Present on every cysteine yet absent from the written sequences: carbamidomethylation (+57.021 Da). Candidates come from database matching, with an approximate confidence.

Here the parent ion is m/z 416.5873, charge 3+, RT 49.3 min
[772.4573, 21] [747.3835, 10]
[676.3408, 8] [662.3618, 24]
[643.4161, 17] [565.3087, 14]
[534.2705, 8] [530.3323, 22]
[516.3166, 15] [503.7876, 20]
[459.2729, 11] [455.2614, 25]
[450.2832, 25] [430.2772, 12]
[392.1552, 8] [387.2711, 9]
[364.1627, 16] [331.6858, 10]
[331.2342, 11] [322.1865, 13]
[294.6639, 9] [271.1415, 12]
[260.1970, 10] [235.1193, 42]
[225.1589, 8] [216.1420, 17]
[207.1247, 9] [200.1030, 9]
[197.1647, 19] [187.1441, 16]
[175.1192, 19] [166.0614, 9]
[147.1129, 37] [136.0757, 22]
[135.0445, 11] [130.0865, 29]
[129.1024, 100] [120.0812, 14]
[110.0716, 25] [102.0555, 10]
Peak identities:
m/z 147.1129: y1
m/z 260.1970: y2
m/z 331.2342: y3
m/z 530.3323: y5
m/z 643.4161: y6
m/z 772.4573: y7
m/z 455.2614: y8^2+
m/z 503.7876: y9^2+
m/z 129.1024: y1-H2O
m/z 130.0865: y1-NH3
m/z 225.1589: b2-NH3
m/z 294.6639: b5-NH3^2+
m/z 271.1415: int(AQA)
m/z 364.1627: int(PHE)
m/z 676.3408: int(PHEIAQ)
m/z 102.0555: immonium E
m/z 110.0716: immonium H
Assignment: KIPHEIAQALK (firm)
Formula: C57H98N16O15
Calculated mass: 1246.7398 Da
Mass error: +0.3 ppm
Share of listed intensity explained: 52%
Bond coverage: 8 of 10
Residues the ladder does not order: K1-I2, A7-Q8

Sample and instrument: Organism: Helicobacter cinaedi CCUG 18818 = ATCC BAA-847. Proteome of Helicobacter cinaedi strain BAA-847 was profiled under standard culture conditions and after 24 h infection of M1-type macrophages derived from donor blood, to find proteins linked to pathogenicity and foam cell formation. Sample conditions: strain: ATCC BAA-847. Protease for the digest: trypsin. MS instrument: Q Exactive HF.